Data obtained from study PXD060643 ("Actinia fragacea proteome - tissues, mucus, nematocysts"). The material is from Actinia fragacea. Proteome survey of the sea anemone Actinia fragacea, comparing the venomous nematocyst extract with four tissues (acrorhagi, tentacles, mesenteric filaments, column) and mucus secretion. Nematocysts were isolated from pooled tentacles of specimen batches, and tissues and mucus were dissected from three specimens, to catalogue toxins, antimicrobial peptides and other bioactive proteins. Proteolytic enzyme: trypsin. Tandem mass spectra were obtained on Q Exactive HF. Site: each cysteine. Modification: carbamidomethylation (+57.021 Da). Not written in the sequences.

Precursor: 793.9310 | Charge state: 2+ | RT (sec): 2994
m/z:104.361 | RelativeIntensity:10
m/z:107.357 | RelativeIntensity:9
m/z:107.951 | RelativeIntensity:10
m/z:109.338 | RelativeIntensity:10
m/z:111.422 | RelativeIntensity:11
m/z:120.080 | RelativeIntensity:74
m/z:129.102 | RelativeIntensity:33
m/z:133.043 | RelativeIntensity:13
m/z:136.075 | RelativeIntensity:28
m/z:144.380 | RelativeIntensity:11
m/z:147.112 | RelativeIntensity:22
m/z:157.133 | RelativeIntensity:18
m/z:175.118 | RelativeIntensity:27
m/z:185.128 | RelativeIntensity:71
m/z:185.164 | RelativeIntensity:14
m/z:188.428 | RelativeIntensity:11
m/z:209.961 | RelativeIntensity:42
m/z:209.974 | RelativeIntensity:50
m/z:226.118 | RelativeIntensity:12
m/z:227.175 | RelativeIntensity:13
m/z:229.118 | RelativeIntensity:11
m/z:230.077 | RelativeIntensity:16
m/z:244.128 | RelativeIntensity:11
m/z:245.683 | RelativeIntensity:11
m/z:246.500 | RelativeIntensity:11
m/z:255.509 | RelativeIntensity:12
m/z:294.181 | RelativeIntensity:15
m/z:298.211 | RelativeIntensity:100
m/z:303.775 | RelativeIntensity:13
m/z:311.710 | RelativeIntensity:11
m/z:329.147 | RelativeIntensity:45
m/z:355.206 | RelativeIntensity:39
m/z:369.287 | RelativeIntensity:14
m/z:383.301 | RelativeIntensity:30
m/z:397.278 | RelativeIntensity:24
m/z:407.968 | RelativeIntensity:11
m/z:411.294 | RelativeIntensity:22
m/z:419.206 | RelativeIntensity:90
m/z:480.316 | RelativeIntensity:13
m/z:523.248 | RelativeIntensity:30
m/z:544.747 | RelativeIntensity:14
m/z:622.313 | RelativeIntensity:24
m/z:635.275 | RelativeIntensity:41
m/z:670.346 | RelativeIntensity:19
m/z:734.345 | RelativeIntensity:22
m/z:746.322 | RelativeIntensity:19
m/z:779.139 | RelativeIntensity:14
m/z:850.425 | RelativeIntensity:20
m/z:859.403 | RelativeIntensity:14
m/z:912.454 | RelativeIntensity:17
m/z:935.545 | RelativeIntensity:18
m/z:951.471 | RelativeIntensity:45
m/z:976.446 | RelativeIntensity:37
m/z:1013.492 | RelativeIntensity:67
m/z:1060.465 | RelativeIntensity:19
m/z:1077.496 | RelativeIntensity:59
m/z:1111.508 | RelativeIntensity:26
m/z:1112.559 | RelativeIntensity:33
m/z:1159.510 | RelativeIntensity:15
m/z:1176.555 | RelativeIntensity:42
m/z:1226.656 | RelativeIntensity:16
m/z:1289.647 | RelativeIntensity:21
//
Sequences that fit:
- LALLVTNQVTDPM[Oxidation]R - 0.99
PTMs: oxidation on M13
Precursor mass error: -1.5 ppm
Share of listed intensity explained: 50%
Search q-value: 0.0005
Protein match: glycogenin glucosyltransferase (LOC116291870, A0A6P8HJB6)
Location: 40-53
Measured neutral mass: 1585.847 Da
Residues whose order the peaks leave open: L1-A2, N7-Q8, T10-D11, P12-M13
What each peak is:
175.118  y1
419.206  y3
635.275  y5
734.345  y6
976.446  y8
1077.496  y9
1176.555  y10
1289.647  y11
185.128  b2
298.211  b3
411.294  b4
355.206  y3-64
670.346  y6-64
912.454  y8-64
1013.492  y9-64
1060.465  y9-17
1112.559  y10-64
935.545  b9-17
157.133  a2
383.301  a4
397.278  internal ALLV